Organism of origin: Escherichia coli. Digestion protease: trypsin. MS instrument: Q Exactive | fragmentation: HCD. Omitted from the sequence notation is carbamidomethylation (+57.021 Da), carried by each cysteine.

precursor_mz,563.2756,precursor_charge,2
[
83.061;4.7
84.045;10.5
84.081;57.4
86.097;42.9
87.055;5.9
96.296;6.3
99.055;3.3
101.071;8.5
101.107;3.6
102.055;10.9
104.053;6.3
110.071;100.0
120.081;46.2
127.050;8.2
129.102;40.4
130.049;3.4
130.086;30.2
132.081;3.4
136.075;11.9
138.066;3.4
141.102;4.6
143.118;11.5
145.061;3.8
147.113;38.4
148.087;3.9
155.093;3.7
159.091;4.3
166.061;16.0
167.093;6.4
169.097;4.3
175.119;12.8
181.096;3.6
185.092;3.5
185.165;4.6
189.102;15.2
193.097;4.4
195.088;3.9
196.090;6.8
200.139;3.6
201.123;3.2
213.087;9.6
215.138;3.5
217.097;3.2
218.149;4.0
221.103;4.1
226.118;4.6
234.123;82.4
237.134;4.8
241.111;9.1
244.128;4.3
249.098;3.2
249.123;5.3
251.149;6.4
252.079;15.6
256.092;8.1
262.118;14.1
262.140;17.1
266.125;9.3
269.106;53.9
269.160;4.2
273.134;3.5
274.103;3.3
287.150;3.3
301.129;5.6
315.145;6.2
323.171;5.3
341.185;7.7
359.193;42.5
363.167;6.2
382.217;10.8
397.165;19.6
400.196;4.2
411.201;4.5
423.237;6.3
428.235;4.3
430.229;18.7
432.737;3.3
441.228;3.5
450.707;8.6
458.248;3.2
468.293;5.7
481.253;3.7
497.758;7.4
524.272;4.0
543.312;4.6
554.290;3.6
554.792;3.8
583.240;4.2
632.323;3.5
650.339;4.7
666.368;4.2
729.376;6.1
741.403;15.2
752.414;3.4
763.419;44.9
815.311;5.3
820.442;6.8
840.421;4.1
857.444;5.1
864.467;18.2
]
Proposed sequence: MHQWIAPDK
Confidence: high, 90%
Elemental formula: C51H76N14O13S
Calculated monoisotopic mass: 1124.5437 Da
Error: -6.3 ppm
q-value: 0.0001
Source protein: Phosphatase NudJ (nudJ, P0AEI8)
Observed mass: 1124.537 Da
Marked peaks:
| m/z | ion |
|---|---|
| 84.05 | imm Q-NH3 |
| 84.08 | imm K-NH3 |
| 86.10 | imm L/I |
| 101.07 | imm Q |
| 101.11 | imm K |
| 104.05 | imm M |
| 110.07 | imm H |
| 129.10 | y1-H2O |
| 130.09 | y1-NH3 |
| 147.11 | y1 |
| 159.09 | imm W |
| 241.11 | a2 |
| 244.13 | y2-H2O |
| 262.14 | y2 |
| 269.11 | b2 |
| 341.19 | y3-H2O |
| 359.19 | y3 |
| 397.17 | b3 |
| 430.23 | y4 |
| 497.76 | y8++ |
| 543.31 | y5 |
| 583.24 | b4 |
| 840.42 | y7-NH3 |
| 857.44 | y7 |